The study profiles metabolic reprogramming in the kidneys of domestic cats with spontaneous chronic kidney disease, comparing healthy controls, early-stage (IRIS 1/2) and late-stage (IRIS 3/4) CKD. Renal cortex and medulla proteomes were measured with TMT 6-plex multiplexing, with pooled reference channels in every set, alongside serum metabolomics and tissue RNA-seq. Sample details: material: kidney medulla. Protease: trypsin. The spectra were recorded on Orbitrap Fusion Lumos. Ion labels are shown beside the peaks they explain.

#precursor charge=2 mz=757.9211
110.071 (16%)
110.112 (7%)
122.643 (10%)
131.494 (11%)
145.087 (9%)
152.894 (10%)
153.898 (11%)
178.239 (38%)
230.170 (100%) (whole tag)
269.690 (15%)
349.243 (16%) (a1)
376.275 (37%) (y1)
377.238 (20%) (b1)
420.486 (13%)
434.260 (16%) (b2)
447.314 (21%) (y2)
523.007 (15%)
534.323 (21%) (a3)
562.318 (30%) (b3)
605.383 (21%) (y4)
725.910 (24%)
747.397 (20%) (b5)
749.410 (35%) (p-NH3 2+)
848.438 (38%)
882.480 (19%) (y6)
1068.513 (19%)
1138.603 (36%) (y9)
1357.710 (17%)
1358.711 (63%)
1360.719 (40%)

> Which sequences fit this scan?
- [TMT6plex]-FGQANYSAAK[TMT6plex] - near certain, 99%